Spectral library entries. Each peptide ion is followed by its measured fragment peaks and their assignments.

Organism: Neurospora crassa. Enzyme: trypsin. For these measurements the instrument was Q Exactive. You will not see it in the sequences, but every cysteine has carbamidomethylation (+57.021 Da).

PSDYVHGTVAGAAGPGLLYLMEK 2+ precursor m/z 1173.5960
1688.864 <107> / 1647.857 <293> "y17" / 1391.721 <142> "y14 isotope" / 1390.725 <127> "y14" /
1319.689 <152> "y13" / 1283.595 <477> "b14" / 1226.563 <397> "b13" / 1191.640 <135> "y11" /
1155.530 <471> "b12" / 1120.599 <368> "y10" / 1102.596 <134> "y10-H2O" / 1063.577 <325> "y9" /
1027.475 <402> "b10" / 956.436 <165> "b9" / 938.438 <135> "b9-H2O" / 892.979 <114> "y18^2+" /
857.381 <336> "b8" / 839.365 <290> "b8-H2O" / 796.428 <122> "y6" / 775.885 <151> "b17^2+" /
761.887 <498> / 756.331 <299> "b7" / 719.337 <443> "b16^2+" / 710.334 <143> "b16-H2O^2+" /
699.306 <754> "b6" / 683.346 <770> "y5" / 671.308 <481> "a6" / 642.304 <140> "b14^2+" /
570.333 <167> / 562.249 <338> "b5" / 544.313 <138> "internal PGLLY" / 534.255 <606> "a5" /
520.282 <676> "y4" / 463.181 <905> "b4" / 435.189 <841> "a4" / 407.197 <864> "y3" /
396.226 <123> / 369.225 <129> / 325.188 <142> "internal GPGL" / 310.212 <138> /
300.119 <878> "b3" / 297.191 <108> / 282.109 <282> "b3-H2O" / 277.154 <341> "internal LY" /
276.157 <509> "y2" / 268.166 <282> "internal PGL" / 258.145 <600> "y2-H2O" / 254.150 <115> /
249.159 <115> "internal LY-CO" / 240.135 <489> / 212.102 <144> "internal GPG" / 211.145 <129> /
195.088 <329> "internal HG" / 184.074 <312> / 183.150 <136> / 175.119 <436> /
159.092 <164> / 155.082 <294> "internal GP" / 147.113 <573> "y1" / 136.076 <679> "immonium Y" /
130.087 <307> "y1-NH3" / 129.103 <999> "y1-H2O" / 120.081 <399> / 110.072 <934> "immonium H"
Est. probability: 99%

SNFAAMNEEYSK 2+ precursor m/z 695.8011
1262.583 <86> / 1100.536 <57> / 1099.550 <116> / 1042.458 <126> "y9" /
971.412 <220> "y8" / 927.489 <54> / 908.991 <95> / 900.376 <156> "y7" /
843.471 <121> / 812.464 <116> / 769.333 <135> "y6" / 741.424 <60> /
678.342 <67> / 655.297 <60> "y5" / 649.369 <131> / 647.361 <93> /
646.359 <55> / 575.323 <405> / 574.320 <272> / 526.251 <98> "y4" /
513.314 <62> / 508.241 <59> "y4-H2O" / 403.164 <90> "b4-NH3" / 400.231 <97> /
397.210 <236> "y3" / 375.171 <151> / 373.134 <114> "internal NEE" / 349.151 <210> "b3" /
341.218 <69> / 332.126 <73> "b3-NH3" / 330.145 <63> / 322.140 <116> /
321.178 <88> / 304.130 <176> / 302.099 <70> / 273.120 <98> /
254.150 <60> / 253.166 <105> / 244.092 <113> "internal NE" / 234.145 <217> "y2" /
228.135 <434> / 219.113 <114> "internal FA" / 211.108 <195> / 202.083 <999> "b2" /
200.140 <78> / 194.082 <68> / 191.118 <85> "internal FA-CO" / 185.056 <153> "b2-NH3" /
175.119 <193> / 174.088 <81> "a2" / 167.045 <67> / 158.093 <69> /
157.061 <167> / 155.082 <100> / 147.113 <186> "y1" / 136.076 <314> "immonium Y" /
130.086 <127> "y1-NH3" / 129.103 <537> "y1-H2O" / 120.081 <415> "immonium F" / 117.103 <274> /
115.051 <102> / 110.072 <155> / 104.053 <64> "immonium M" / 101.071 <68>
Est. probability: 99%

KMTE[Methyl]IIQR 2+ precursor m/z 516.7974
914.475 <39> / 904.493 <354> "y7" / 886.467 <46> / 834.424 <129> /
833.414 <54> / 773.451 <563> "y6" / 747.387 <44> / 746.390 <25> /
729.421 <62> / 672.405 <169> "y5" / 646.428 <41> / 632.359 <48> /
631.364 <44> / 625.325 <43> / 563.257 <59> / 529.346 <110> "y4" /
499.235 <41> / 488.271 <45> / 483.796 <58> / 431.171 <90> /
416.263 <94> "y3" / 399.235 <54> "y3-NH3" / 376.154 <58> "internal MTE[Methyl]" / 358.198 <68> "internal TE[Methyl]I" /
358.144 <53> "internal MTE[Methyl]-H2O" / 303.178 <50> "y2" / 288.204 <67> / 286.152 <81> "y2-NH3" /
274.187 <121> / 271.176 <25> / 260.144 <45> "b2" / 245.113 <86> /
240.170 <43> / 229.117 <87> / 225.105 <57> / 215.121 <59> /
213.160 <40> / 204.135 <43> / 201.124 <200> / 199.180 <25> /
197.129 <62> / 185.165 <46> / 184.145 <49> / 175.119 <569> "y1" /
171.113 <48> / 171.077 <55> / 169.134 <48> / 167.118 <99> /
158.093 <128> "y1-NH3" / 157.097 <53> / 147.113 <117> / 143.118 <100> /
136.076 <92> / 130.087 <74> / 129.103 <999> / 120.081 <91> /
116.071 <116> / 115.087 <47> / 112.088 <79> "immonium R-NH3" / 110.072 <219> /
104.053 <74> "immonium M" / 102.055 <50> / 101.108 <57> "a1" / 101.071 <47> "immonium Q"
Est. probability: 90%